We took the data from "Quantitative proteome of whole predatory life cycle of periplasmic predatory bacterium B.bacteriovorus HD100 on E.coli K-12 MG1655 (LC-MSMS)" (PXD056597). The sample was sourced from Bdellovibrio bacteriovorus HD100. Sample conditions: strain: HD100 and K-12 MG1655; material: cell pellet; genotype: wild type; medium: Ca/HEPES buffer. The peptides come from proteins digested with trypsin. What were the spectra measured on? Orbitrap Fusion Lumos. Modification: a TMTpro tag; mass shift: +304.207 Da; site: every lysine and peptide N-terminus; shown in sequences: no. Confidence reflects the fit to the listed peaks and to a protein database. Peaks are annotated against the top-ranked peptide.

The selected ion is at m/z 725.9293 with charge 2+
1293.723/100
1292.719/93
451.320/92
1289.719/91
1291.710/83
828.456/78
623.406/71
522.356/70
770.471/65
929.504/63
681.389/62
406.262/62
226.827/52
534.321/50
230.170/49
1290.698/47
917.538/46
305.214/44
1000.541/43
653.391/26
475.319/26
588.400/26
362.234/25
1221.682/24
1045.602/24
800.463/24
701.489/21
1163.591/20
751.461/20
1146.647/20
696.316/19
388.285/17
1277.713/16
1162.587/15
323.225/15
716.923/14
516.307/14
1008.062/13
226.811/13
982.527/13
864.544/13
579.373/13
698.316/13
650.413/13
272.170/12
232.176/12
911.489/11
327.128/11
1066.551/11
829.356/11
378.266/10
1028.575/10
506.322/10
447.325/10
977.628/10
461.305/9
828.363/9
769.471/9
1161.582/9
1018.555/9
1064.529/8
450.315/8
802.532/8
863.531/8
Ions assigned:
y1: 451.320
b4: 828.456
y3: 623.406
y2: 522.356
y4: 770.471
b5: 929.504
b3: 681.389
b1: 406.262
b2: 534.321
y5: 917.538
intact tag: 305.214
b6: 1000.541
a3: 653.391
y6: 1045.602
a4: 800.463
precursor-H2O^2: 716.923
b2-H2O: 516.307
b6-H2O: 982.527
b5-H2O: 911.489
a1: 378.266
y6-NH3: 1028.575
a2: 506.322
Putative peptide: TQFFTAK
Confidence: firm
PTMs: only the fixed ones
Molecular formula: C56[13C]14H109N11[15N]4O17
From protein: Uncharacterized protein (Bd2306, Q6MKS7)
Protein's organism: Bdellovibrio bacteriovorus
Measured neutral mass: 1449.844 Da
Order not shown by the fragments: none
Likely also present: GIILTAQK (2+, m/z 726.47): b2 475.319, b3 588.400, y3 650.413, b4 701.489, y4 751.461, b5 802.532, y5 864.544, y6 977.628